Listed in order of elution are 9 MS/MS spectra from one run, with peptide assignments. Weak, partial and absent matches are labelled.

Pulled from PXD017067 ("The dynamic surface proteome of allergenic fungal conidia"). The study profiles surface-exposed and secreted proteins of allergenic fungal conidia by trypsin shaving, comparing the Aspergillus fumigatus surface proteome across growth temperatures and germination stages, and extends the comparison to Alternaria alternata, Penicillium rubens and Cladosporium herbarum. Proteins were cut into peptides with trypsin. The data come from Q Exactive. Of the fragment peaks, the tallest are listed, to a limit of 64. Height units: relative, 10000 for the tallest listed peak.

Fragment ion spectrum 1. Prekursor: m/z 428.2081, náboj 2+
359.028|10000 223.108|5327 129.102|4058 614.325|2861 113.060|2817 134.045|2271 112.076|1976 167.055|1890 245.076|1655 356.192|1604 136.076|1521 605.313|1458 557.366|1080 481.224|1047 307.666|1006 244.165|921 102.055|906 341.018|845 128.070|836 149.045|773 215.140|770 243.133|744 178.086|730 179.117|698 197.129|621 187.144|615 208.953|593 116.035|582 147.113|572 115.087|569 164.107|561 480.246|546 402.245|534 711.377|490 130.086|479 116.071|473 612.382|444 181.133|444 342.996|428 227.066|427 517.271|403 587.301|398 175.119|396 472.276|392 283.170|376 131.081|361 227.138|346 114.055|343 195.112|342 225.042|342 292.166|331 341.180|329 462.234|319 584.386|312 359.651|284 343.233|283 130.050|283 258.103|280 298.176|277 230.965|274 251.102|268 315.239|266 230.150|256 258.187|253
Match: no reliable match

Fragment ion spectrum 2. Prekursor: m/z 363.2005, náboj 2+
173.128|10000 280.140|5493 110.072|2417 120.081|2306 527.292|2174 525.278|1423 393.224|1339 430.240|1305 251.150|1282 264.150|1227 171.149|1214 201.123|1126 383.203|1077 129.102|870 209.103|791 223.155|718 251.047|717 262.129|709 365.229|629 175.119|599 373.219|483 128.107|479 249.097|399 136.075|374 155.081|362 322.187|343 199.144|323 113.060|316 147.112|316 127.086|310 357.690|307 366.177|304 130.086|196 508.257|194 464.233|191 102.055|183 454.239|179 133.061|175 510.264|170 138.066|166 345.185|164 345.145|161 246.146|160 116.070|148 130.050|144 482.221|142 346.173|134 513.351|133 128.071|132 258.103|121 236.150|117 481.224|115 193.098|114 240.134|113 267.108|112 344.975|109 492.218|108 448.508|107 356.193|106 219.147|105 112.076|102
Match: SLAAHLN - 0.70
Ion assignments:
173.128|10000[a(2)] 280.140|5493[int. AAH] 110.072|2417[immonium H] 120.081|2306[?] 527.292|2174[?] 525.278|1423[y(5)] 393.224|1339[int. LAAH] 430.240|1305[?] 251.150|1282[?] 264.150|1227[?] 171.149|1214[?] 201.123|1126[b(2)] 383.203|1077[y(3)] 129.102|870[?] 209.103|791[?] 223.155|718[?] 251.047|717[?] 262.129|709[?] 365.229|629[?] 175.119|599[?] 373.219|483[?] 128.107|479[?] 249.097|399[?] 136.075|374[?] 155.081|362[?] 322.187|343[int. AHL] 199.144|323[?] 113.060|316[?] 147.112|316[?] 127.086|310[?] 357.690|307[?] 366.177|304[y(3)-NH3] 130.086|196[?] 508.257|194[?] 464.233|191[?] 102.055|183[?] 454.239|179[y(4)] 133.061|175[y(1)] 510.264|170[?] 138.066|166[?] 345.185|164[?] 345.145|161[?] 246.146|160[y(2)] 116.070|148[?] 130.050|144[?] 482.221|142[?] 346.173|134[?] 513.351|133[?] 128.071|132[?] 258.103|121[?] 236.150|117[?] 481.224|115[?] 193.098|114[?] 240.134|113[?] 267.108|112[?] 344.975|109[?] 492.218|108[?] 448.508|107[?] 356.193|106[?] 219.147|105[?] 112.076|102[?]

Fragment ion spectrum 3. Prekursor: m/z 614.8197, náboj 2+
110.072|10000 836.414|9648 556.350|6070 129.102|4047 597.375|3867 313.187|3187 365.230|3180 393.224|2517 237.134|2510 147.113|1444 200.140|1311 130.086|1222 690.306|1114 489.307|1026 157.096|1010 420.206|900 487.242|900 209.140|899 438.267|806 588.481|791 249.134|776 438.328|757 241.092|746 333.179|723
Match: GVVHPTFASADK - 0.99
Matched intensity: 66%
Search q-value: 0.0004
Source protein: Class I hydrophobin B (rodB, E9QT94)
Ion assignments:
110.072|10000[immonium H] 836.414|9648[y(8)] 556.350|6070[?] 129.102|4047[a(2)] 597.375|3867[?] 313.187|3187[?] 365.230|3180[a(4)] 393.224|2517[b(4)] 237.134|2510[int. VH] 147.113|1444[y(1)] 200.140|1311[?] 130.086|1222[y(1)-NH3] 690.306|1114[?] 489.307|1026[?] 157.096|1010[b(2)] 420.206|900[y(4)] 487.242|900[y(9) 2+] 209.140|899[int. VH-CO] 438.267|806[?] 588.481|791[?] 249.134|776[?] 438.328|757[?] 241.092|746[?] 333.179|723[y(3)]

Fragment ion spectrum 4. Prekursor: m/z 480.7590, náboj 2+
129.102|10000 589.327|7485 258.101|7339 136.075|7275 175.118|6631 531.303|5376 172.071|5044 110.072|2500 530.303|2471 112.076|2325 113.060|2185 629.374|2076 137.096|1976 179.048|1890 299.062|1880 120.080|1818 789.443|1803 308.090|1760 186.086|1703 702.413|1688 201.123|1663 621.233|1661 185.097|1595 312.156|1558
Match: GNSLTEAIR - 0.99
Matched intensity: 28%
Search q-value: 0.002
Source protein: Uncharacterized protein (AFUB_097500, B0YE15)
Ion assignments:
129.102|10000[?] 589.327|7485[y(5)] 258.101|7339[?] 136.075|7275[?] 175.118|6631[y(1)] 531.303|5376[?] 172.071|5044[b(2)] 110.072|2500[?] 530.303|2471[?] 112.076|2325[?] 113.060|2185[?] 629.374|2076[?] 137.096|1976[?] 179.048|1890[?] 299.062|1880[?] 120.080|1818[?] 789.443|1803[y(7)] 308.090|1760[?] 186.086|1703[?] 702.413|1688[y(6)] 201.123|1663[?] 621.233|1661[?] 185.097|1595[?] 312.156|1558[?]

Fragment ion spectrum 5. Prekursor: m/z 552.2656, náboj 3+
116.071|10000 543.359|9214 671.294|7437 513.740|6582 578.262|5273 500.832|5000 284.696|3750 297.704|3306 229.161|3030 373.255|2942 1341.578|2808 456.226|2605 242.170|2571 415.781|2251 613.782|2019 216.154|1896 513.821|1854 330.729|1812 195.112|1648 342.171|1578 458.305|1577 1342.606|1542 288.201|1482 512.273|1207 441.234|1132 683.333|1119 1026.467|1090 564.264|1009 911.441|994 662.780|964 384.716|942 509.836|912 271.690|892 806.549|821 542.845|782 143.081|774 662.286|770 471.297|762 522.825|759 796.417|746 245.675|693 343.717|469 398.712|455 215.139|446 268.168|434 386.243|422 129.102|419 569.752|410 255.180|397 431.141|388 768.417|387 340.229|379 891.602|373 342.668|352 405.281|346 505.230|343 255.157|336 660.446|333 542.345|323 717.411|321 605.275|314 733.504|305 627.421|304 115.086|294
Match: RFHAGNLDDEADVVP - 0.99
Matched intensity: 45%
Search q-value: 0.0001
Source protein: Uncharacterized protein (AFUA_3G14665, Q4WYY2)
Ion assignments:
116.071|10000[y(1)] 543.359|9214[?] 671.294|7437[b(12) 2+] 513.740|6582[b(9) 2+] 578.262|5273[b(10) 2+] 500.832|5000[?] 284.696|3750[?] 297.704|3306[?] 229.161|3030[?] 373.255|2942[?] 1341.578|2808[b(12)] 456.226|2605[b(8) 2+] 242.170|2571[?] 415.781|2251[?] 613.782|2019[b(11) 2+] 216.154|1896[?] 513.821|1854[?] 330.729|1812[?] 195.112|1648[?] 342.171|1578[b(6) 2+] 458.305|1577[?] 1342.606|1542[?] 288.201|1482[?] 512.273|1207[b(4)] 441.234|1132[b(3)] 683.333|1119[b(6)] 1026.467|1090[b(9)] 564.264|1009[?] 911.441|994[b(8)] 662.780|964[b(12)-NH3 2+] 384.716|942[?] 509.836|912[?] 271.690|892[?] 806.549|821[?] 542.845|782[?] 143.081|774[?] 662.286|770[b(12)-H2O 2+] 471.297|762[?] 522.825|759[?] 796.417|746[b(7)] 245.675|693[?] 343.717|469[?] 398.712|455[b(7) 2+] 215.139|446[y(2)] 268.168|434[?] 386.243|422[?] 129.102|419[?] 569.752|410[b(10)-NH3 2+] 255.180|397[?] 431.141|388[int. DDEA] 768.417|387[?] 340.229|379[?] 891.602|373[?] 342.668|352[?] 405.281|346[?] 505.230|343[b(9)-NH3 2+] 255.157|336[?] 660.446|333[?] 542.345|323[?] 717.411|321[?] 605.275|314[b(11)-NH3 2+] 733.504|305[?] 627.421|304[?] 115.086|294[?]

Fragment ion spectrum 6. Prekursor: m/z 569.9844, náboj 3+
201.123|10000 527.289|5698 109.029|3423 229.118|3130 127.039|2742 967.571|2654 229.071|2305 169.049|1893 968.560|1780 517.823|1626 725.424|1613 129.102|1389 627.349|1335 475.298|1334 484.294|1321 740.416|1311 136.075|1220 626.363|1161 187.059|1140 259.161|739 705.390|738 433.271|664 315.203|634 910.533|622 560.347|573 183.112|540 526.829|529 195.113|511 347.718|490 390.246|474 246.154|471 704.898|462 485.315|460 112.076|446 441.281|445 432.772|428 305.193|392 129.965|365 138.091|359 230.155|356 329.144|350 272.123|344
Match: DLAGVDGIGGKVVPGPTR - 0.90
Matched intensity: 49%
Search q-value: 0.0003
Source protein: Allergen Asp f 4 (AFUA_2G03830, O60024)
Ion assignments:
201.123|10000[a(2)] 527.289|5698[y(5)] 109.029|3423[?] 229.118|3130[b(2)] 127.039|2742[?] 967.571|2654[y(10)] 229.071|2305[?] 169.049|1893[?] 968.560|1780[?] 517.823|1626[?] 725.424|1613[y(7)] 129.102|1389[?] 627.349|1335[?] 475.298|1334[?] 484.294|1321[y(10) 2+] 740.416|1311[y(16) 2+] 136.075|1220[?] 626.363|1161[y(6)] 187.059|1140[?] 259.161|739[?] 705.390|738[?] 433.271|664[?] 315.203|634[?] 910.533|622[y(9)] 560.347|573[?] 183.112|540[?] 526.829|529[?] 195.113|511[?] 347.718|490[?] 390.246|474[?] 246.154|471[?] 704.898|462[y(15) 2+] 485.315|460[?] 112.076|446[?] 441.281|445[?] 432.772|428[?] 305.193|392[?] 129.965|365[?] 138.091|359[?] 230.155|356[?] 329.144|350[int. GVDG] 272.123|344[int. GVD]

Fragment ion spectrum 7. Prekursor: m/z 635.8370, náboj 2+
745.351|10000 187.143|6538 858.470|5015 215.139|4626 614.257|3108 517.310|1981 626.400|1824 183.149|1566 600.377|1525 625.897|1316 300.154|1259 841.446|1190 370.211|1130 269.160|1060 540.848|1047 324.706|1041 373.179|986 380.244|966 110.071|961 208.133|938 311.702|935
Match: TITPIPYDTHI - 0.75
Ion assignments:
745.351|10000[y(6)] 187.143|6538[a(2)] 858.470|5015[?] 215.139|4626[b(2)] 614.257|3108[int. PYDTH] 517.310|1981[?] 626.400|1824[?] 183.149|1566[?] 600.377|1525[?] 625.897|1316[?] 300.154|1259[?] 841.446|1190[?] 370.211|1130[y(3)] 269.160|1060[y(2)] 540.848|1047[?] 324.706|1041[?] 373.179|986[y(6) 2+] 380.244|966[?] 110.071|961[immonium H] 208.133|938[?] 311.702|935[?]

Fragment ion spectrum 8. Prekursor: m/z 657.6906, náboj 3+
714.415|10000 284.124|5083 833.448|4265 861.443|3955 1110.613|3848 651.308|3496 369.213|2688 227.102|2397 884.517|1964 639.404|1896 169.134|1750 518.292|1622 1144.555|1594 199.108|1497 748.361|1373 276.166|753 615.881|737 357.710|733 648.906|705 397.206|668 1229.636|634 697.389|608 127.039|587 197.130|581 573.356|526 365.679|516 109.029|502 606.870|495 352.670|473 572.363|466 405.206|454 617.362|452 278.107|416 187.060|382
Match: TRYTEPIPEGIPVLETR - 0.99
Matched intensity: 82%
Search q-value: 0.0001
Source protein: Uncharacterized protein (AFUA_3G14665, Q4WYY2)
Ion assignments:
714.415|10000[y(6)] 284.124|5083[int. PEG] 833.448|4265[a(7)] 861.443|3955[b(7)] 1110.613|3848[y(10)] 651.308|3496[b(5)] 369.213|2688[?] 227.102|2397[int. EP] 884.517|1964[y(8)] 639.404|1896[?] 169.134|1750[int. PV-CO] 518.292|1622[y(4)] 1144.555|1594[b(10)] 199.108|1497[int. EP-CO] 748.361|1373[b(6)] 276.166|753[y(2)] 615.881|737[?] 357.710|733[y(6) 2+] 648.906|705[?] 397.206|668[int. IPEG] 1229.636|634[?] 697.389|608[y(6)-NH3] 127.039|587[?] 197.130|581[int. PV] 573.356|526[?] 365.679|516[b(6)-H2O 2+] 109.029|502[?] 606.870|495[?] 352.670|473[?] 572.363|466[?] 405.206|454[y(3)] 617.362|452[y(5)] 278.107|416[?] 187.060|382[?]

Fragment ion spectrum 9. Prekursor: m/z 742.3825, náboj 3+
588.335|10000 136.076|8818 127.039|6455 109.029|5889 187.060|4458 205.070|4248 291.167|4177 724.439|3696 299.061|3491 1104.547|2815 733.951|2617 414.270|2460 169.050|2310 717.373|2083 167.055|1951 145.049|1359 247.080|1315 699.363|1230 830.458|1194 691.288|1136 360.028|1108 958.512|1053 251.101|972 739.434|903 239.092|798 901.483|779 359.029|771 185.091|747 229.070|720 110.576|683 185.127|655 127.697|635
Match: KATLPDLSYDYGALEPSISGK - 0.90
Matched intensity: 48%
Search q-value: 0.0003
Ion assignments:
588.335|10000[y(6)] 136.076|8818[immonium Y] 127.039|6455[?] 109.029|5889[?] 187.060|4458[?] 205.070|4248[?] 291.167|4177[y(3)] 724.439|3696[?] 299.061|3491[?] 1104.547|2815[b(10)] 733.951|2617[?] 414.270|2460[b(4)] 169.050|2310[?] 717.373|2083[y(7)] 167.055|1951[?] 145.049|1359[?] 247.080|1315[?] 699.363|1230[y(7)-H2O] 830.458|1194[y(8)] 691.288|1136[int. PDLSYD] 360.028|1108[?] 958.512|1053[y(10)] 251.101|972[int. SY] 739.434|903[b(7)] 239.092|798[?] 901.483|779[y(9)] 359.029|771[?] 185.091|747[int. PS] 229.070|720[?] 110.576|683[?] 185.127|655[int. AL] 127.697|635[?]